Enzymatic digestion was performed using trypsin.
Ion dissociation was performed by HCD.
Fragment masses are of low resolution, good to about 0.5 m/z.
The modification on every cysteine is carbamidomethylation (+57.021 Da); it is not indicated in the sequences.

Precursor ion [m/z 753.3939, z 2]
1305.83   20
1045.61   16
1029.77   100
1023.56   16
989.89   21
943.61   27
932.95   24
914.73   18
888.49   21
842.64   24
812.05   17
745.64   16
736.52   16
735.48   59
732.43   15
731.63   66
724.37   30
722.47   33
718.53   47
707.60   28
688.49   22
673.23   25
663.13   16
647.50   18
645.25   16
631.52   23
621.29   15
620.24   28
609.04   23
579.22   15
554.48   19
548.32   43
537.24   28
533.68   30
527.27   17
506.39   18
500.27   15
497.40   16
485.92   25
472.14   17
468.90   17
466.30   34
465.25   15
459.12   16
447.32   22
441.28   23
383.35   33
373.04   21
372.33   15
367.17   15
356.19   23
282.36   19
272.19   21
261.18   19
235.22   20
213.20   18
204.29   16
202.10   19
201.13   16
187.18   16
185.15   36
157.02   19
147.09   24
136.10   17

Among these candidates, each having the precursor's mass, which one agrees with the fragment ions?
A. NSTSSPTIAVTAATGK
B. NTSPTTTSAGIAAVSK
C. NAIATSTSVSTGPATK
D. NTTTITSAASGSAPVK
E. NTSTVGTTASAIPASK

A, i.e. NSTSSPTIAVTAATGK.

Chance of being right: 0.99
Peak annotations:
ion	m/z
y1	147.09
b2-NH3	185.15
y2-NH3	187.18
b2	202.10
y2	204.29
b4-H2O	372.33
y5	447.32
y6	548.32
y7	647.50
y8	718.53
y10-H2O	914.73
y11	1029.77